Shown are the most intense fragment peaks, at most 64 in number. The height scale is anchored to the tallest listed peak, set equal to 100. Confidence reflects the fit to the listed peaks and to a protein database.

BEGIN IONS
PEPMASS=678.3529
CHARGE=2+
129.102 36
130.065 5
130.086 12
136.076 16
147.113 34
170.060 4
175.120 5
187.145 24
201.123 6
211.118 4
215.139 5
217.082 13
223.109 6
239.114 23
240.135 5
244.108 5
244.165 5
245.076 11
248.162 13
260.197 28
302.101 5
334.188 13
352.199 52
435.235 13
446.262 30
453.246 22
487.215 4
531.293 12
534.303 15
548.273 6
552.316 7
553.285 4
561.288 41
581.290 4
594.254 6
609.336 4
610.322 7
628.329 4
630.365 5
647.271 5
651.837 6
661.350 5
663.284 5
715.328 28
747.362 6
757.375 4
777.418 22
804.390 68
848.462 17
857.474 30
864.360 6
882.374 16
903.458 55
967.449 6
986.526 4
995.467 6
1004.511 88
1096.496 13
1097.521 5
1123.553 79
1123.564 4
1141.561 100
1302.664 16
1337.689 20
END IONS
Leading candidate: TLHTVGWN[+0.9840]GEIK (0.50) / TLHTVGWN[+0.9840]GELK (0.50)
Mass alone cannot separate the I and L versions.
Fragment annotation, taking the likeliest candidate: 147.113 y1 +K, 260.197 y2 +I, 446.262 y4 +GE, 561.288 y5 +N[+0.9840], 747.362 y6 +W, 804.390 y7 +G, 903.458 y8 +V, 1004.511 y9 +T, 1141.561 y10 +H, 215.139 b2 +TL, 352.199 b3 +H, 453.246 b4 +T, 552.316 b5 +V, 609.336 b6 +G, 129.102 y1-H2O, 130.086 y1-NH3, 1123.553 y10-H2O, 334.188 b3-H2O, 435.235 b4-H2O, 534.303 b5-H2O, 187.145 a2, 201.123 TV internal, 211.118 HT-CO internal, 239.114 HT internal, 244.108 GW internal, 302.101 N[+0.9840]GE internal

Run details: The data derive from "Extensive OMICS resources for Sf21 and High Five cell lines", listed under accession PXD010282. Organisms in this study: Spodoptera frugiperda and Trichoplusia ni. The sample: strain: High Five; material: cells; extract: tryptic peptides, high pH reversed-phase prefractionated; method: MaxQuant Andromeda peak list, HCD FTMS. Proteins were subjected to digestion with trypsin. Note that fragments of known charge are reported as if singly charged.